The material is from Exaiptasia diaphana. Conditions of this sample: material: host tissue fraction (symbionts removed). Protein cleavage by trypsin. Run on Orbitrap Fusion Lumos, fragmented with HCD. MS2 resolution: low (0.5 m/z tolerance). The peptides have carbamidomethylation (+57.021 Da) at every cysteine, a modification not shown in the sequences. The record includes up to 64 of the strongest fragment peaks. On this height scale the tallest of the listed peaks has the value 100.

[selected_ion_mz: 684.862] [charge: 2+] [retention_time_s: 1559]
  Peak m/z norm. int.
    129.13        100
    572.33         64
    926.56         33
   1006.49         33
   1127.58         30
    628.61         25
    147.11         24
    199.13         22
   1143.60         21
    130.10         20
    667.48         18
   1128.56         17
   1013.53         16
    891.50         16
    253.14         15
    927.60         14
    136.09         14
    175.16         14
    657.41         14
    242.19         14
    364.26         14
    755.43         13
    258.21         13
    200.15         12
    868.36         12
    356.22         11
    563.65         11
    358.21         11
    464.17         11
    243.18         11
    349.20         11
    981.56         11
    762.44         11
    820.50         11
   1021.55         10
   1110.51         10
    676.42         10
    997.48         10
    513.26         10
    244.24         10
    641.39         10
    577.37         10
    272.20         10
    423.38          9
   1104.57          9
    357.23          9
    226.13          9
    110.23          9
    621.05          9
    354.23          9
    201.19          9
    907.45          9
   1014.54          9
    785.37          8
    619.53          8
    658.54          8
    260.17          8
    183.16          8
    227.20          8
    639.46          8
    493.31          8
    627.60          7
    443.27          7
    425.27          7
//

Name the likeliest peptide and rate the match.
* IKNSPGDSFYIK | 99%

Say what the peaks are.
y1-H2O = 129.13, imm. Y = 136.09, y1 = 147.11, b2 = 242.19, y2 = 260.17, b3 = 356.22, y3 = 423.38, b4-H2O = 425.27, b4 = 443.27, y11²⁺ = 628.61, y5-H2O = 639.46, y5 = 657.41, y6-NH3 = 755.43, y8 = 926.56, y8 iso1 = 927.60, y9 = 1013.53, y9 iso1 = 1014.54, y10-NH3 = 1110.51, y10 = 1127.58, y10 iso1 = 1128.56

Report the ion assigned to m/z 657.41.
m/z 657.41: y5, the last 5 residues (SFYIK), charge 1+.

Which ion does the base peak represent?
At m/z 129.13 the ion is y1-H2O, which denotes the last residue (K), charge 1+ after loss of water.